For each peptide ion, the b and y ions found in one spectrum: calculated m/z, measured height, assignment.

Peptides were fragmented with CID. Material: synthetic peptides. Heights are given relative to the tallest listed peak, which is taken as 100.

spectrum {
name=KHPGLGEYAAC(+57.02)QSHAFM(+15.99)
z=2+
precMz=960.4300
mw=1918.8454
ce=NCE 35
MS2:
[827.853] 100 y15^2
[877.907] 88 b16^2
[896.339] 69 y7
[804.373] 42 b15^2
[1654.699] 41 y15
[768.854] 15 b14^2
[1557.646] 10 y14
[1024.521] 8 b10
[1201.476] 8 y10
[1387.541] 8 y12
[719.383] 7 b7
[882.447] 7 b8
[1038.413] 7 y9
[1312.610] 7 b12
[736.308] 5 y6
[1184.552] 5 b11
[521.218] 4 y4
[533.319] 4 b5
[608.250] 4 y5
[953.484] 4 b9
[967.376] 4 y8
[1399.642] 4 b13
[750.816] 3 y13^2
[1500.625] 3 y13
[1536.701] 3 b14
[313.122] 1 y2
[384.159] 1 y3
[779.327] 1 y14^2
[1607.738] 1 b15
}

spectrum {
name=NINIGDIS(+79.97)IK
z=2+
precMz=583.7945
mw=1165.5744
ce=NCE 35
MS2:
[939.455] 100 y8
[712.328] 62 y6
[455.261] 55 b4
[228.134] 32 b2
[427.195] 25 y3
[526.773] 25 y9^2
[825.412] 24 y7
[342.177] 18 b3
[470.231] 18 y8^2
[540.279] 13 y4
[740.394] 10 b7
[512.283] 8 b5
[655.306] 7 y5
[260.197] 6 y2
[627.310] 5 b6
[907.392] 4 b8
[1020.476] 4 b9
[413.210] 3 y7^2
[328.157] 1 y5^2
[1052.539] 1 y9
}

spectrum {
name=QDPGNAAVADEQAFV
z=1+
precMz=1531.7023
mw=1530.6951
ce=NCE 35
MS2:
[1288.617] 100 y13
[1414.623] 55 b14
[1267.555] 36 b13
[753.353] 20 b8
[1196.518] 14 b12
[1068.459] 12 b11
[824.390] 10 b9
[949.463] 9 y9
[779.357] 7 y7
[939.417] 5 b10
[708.320] 3 y6
[878.425] 3 y8
[1020.500] 2 y10
[654.284] 1 b7
}

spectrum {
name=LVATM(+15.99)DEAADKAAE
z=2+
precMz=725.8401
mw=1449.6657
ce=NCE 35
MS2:
[652.314] 100 b13^2
[616.795] 77 b12^2
[1232.583] 49 b12
[647.307] 40 b6
[619.764] 39 y12^2
[1238.521] 32 y12
[604.294] 29 y6
[669.298] 28 y13^2
[533.257] 26 y5
[1167.483] 24 y11
[675.331] 23 y7
[1033.451] 23 b10
[918.424] 19 b9
[919.400] 19 y9
[581.276] 17 b11^2
[847.387] 16 b8
[1066.436] 16 y10
[1303.620] 16 b13
[1161.546] 14 b11
[418.230] 11 y4
[804.373] 11 y8
[584.245] 10 y11^2
[213.160] 8 b2
[776.349] 8 b7
[219.098] 6 y2
[290.135] 5 y3
[284.197] 4 b3
[532.280] 3 b5
[385.245] 2 b4
[402.690] 2 y8^2
}